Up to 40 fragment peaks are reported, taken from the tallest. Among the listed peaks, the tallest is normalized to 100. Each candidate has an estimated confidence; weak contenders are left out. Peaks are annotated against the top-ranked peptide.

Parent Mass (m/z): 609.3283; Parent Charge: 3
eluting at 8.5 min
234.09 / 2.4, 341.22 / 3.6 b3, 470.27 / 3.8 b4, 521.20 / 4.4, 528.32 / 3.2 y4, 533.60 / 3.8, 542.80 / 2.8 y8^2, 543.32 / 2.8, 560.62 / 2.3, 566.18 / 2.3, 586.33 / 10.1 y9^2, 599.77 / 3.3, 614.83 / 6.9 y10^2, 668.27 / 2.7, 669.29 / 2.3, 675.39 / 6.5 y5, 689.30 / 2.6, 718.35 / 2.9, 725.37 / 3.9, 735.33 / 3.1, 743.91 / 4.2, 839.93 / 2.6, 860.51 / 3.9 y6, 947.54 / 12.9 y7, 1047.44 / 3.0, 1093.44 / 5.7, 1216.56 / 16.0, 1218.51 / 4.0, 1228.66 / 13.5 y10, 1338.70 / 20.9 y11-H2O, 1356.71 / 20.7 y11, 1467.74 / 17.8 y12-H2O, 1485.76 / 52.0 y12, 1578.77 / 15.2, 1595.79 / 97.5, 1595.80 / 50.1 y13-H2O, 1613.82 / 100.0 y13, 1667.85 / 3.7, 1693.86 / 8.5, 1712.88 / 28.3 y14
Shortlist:
1. LVQEQGSHSK(+57.02)FQKPR 0.90
Mods: carbamidomethylation on K10
Calculated monoisotopic mass: 1824.9595 Da
Mass error: +2.0 ppm
Organism: Mus musculus
Observed mass: 1824.963 Da
Residues whose order the peaks leave open: Q12-R15

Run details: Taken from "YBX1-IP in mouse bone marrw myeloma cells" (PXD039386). The sample was obtained from Mus musculus. Proteins interacting with YBX1 were immunoprecipitated from total lysate of mouse bone marrow myeloma cells using a YBX1 antibody and identified by mass spectrometry. Sample details: material: bone marrow myeloma cells; treatment: immunoprecipitation with anti-YBX1 antibody; extract: YBX1 immunoprecipitate, in-gel trypsin digest. Cleaved with trypsin. Mass spectrometer: Q Exactive HF. Fragmentation method: CID.